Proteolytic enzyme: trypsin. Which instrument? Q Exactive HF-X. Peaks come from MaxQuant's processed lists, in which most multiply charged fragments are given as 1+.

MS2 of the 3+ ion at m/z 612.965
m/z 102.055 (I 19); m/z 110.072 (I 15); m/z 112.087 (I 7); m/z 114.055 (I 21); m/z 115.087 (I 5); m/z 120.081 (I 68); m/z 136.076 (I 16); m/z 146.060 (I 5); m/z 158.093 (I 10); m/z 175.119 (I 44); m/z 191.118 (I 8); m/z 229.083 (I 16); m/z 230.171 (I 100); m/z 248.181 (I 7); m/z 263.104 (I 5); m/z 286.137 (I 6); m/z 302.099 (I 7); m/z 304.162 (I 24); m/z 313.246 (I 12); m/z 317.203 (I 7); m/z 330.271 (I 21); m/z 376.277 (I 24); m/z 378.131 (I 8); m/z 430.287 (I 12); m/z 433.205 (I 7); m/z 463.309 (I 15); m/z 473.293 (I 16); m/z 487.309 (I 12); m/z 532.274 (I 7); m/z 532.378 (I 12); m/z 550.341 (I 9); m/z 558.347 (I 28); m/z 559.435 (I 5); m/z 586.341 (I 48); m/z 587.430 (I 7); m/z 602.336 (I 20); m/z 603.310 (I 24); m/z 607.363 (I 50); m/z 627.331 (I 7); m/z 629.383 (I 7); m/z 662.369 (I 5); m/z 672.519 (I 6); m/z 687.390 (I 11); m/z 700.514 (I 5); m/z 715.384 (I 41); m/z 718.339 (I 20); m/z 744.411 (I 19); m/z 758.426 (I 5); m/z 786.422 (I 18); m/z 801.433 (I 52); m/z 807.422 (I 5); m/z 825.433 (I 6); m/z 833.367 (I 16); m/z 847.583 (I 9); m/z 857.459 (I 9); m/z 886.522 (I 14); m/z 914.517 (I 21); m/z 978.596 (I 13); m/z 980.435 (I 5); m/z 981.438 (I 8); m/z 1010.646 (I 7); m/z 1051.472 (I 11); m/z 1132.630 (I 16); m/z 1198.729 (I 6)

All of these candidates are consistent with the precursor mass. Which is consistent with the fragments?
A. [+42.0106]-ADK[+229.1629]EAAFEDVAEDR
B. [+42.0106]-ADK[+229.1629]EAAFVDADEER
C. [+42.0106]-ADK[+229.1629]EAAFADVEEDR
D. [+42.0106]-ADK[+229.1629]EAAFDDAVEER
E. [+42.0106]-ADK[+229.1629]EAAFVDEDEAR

It is D, [+42.0106]-ADK[+229.1629]EAAFDDAVEER.

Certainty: 99%
Peak annotations:
| m/z | ion |
|---|---|
| 102.055 | imm(E) |
| 112.087 | imm(R-NH3) |
| 114.055 | b1 |
| 120.081 | imm(F) |
| 158.093 | y1-NH3 |
| 175.119 | y1 |
| 229.083 | b2 |
| 230.171 | cleaved tag |
| 302.099 | internal DDA |
| 304.162 | y2 |
| 378.131 | internal FDD |
| 433.205 | y3 |
| 532.274 | y4 |
| 558.347 | a3 |
| 586.341 | b3 |
| 602.336 | internal DK[+229.1629]E |
| 603.310 | y5 |
| 629.383 | internal K[+229.1629]EAA |
| 687.390 | a4 |
| 715.384 | b4 |
| 718.339 | y6 |
| 758.426 | a5 |
| 786.422 | b5 |
| 833.367 | y7 |
| 857.459 | b6 |
| 980.435 | y8 |
| 1051.472 | y9 |